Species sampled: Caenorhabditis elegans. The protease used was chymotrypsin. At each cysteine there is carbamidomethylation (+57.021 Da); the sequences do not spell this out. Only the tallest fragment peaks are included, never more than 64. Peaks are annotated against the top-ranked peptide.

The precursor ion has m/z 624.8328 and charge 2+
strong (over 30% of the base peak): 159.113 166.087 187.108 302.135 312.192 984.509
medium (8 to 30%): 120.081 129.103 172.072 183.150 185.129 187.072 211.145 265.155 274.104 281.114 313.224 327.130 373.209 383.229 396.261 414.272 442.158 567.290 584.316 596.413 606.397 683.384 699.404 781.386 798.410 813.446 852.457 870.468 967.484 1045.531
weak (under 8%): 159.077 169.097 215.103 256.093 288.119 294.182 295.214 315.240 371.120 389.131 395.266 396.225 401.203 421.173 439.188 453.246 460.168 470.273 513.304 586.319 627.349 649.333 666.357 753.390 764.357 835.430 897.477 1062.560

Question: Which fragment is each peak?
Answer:
y1	166.087
y2	265.155
y10	1062.560
b2	187.108
b3	302.135
b4	401.203
b6	586.319
b7	699.404
b8	813.446
b9	870.468
b10	984.509
y10-NH3	1045.531
b2-H2O	169.097
b9-H2O	852.457
b10-NH3	967.484
a2	159.113
a4	373.209
int(NG)	172.072
int(VD)	215.103
imm F	120.081

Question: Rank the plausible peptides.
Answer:
#1 SVDVKGLNGNVF	secure

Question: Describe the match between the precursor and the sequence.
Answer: Calculation gives m/z 624.8328, hence an error of 0.0 ppm.